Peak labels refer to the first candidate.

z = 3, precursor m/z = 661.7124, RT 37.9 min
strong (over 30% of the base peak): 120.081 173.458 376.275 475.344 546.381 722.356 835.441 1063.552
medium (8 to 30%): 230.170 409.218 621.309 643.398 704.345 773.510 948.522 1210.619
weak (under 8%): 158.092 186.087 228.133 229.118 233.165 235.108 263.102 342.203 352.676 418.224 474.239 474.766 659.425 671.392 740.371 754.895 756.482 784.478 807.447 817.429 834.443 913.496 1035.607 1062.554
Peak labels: 376.275 [y1 +K(+229.16)]; 475.344 [y2 +V]; 546.381 [y3 +A]; 773.510 [y5 +IN]; 1035.607 [y7 +DF]; 474.239 [b2 +(+229.16)-ED]; 621.309 [b3 +F]; 722.356 [b4 +T]; 835.441 [b5 +L]; 948.522 [b6 +L]; 1063.552 [b7 +D]; 1210.619 [b8 +F]; 643.398 [y4-NH3]; 756.482 [y5-NH3]; 704.345 [b4-H2O]; 817.429 [b5-H2O]; 807.447 [a5]; 158.092 [internal NA-CO]; 186.087 [internal NA]; 228.133 [internal IN]; 229.118 [internal LD]; 235.108 [internal DF-CO]; 263.102 [internal DF]; 342.203 [internal LLD]; 120.081 [imm F]; 230.170 [whole tag]
Match: (+229.16)-EDFTLLDFINAVK(+229.16) - 99%
Monoisotopic mass: 1982.1130 Da
Error: +1.2 ppm
Intensity explained: 85%
Bond coverage: 10 of 12
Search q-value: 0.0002
Protein: Ubiquitin-like modifier-activating enzyme 6 (UBA6, A0AVT1)
Protein positions: 964-976
Neutral mass: 1982.115 Da

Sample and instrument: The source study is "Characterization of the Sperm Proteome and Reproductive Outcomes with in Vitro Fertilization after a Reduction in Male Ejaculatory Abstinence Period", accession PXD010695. Sample species: Homo sapiens. The sample: material: sperm from semen; clinical group: normal. The digest was prepared with trypsin. MS/MS on Orbitrap Fusion, fragmentation by HCD.